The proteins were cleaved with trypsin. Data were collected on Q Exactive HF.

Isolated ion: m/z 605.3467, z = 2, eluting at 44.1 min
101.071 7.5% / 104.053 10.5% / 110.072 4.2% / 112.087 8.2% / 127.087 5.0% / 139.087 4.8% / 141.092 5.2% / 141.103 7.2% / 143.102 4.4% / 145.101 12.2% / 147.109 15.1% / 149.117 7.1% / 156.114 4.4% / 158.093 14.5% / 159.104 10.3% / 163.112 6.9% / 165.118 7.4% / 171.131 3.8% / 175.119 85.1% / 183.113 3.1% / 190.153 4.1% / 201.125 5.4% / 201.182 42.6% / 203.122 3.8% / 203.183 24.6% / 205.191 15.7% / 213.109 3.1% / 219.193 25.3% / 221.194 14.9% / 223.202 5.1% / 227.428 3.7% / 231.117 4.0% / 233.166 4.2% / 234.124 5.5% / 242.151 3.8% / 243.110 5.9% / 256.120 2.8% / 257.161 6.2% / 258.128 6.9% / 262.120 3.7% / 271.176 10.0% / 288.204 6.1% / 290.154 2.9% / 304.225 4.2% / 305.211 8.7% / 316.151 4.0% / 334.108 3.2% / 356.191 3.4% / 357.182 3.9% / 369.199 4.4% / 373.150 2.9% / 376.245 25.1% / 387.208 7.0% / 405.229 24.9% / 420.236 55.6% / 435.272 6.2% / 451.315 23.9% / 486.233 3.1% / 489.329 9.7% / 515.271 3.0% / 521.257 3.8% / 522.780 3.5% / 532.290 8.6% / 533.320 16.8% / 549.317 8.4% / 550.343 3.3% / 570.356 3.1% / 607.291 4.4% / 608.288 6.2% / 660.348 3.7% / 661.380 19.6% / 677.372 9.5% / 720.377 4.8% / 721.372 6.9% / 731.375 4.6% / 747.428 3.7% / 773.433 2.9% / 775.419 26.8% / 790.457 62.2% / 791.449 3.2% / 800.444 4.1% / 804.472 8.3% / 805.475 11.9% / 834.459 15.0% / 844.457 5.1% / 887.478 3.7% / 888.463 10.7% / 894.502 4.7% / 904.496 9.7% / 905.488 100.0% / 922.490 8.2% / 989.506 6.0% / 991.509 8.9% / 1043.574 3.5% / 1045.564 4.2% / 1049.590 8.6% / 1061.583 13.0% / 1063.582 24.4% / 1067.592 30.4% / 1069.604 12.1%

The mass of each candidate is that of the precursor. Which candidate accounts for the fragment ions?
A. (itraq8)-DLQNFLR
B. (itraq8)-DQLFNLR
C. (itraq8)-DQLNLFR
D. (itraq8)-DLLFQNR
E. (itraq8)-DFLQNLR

A
Matched b and y ion counts: 11 for A, 7 for B, 7 for C, 5 for D and 5 for E.

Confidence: near certain
Marked peaks: y1 175.119, y2 288.204, y3 435.272, y4 549.317, y5 677.372, y6 790.457, b1 420.236, b2 533.320, b3 661.380, b4 775.419, b5 922.490, y1-NH3 158.093, y2-NH3 271.176, y4-NH3 532.290, y5-NH3 660.348, y6-NH3 773.433, b5-H2O 904.496, a4 747.428, a5 894.502, int(LQN) 356.191, Q immonium 101.071, R-NH3 immonium 112.087, tag ion 305.211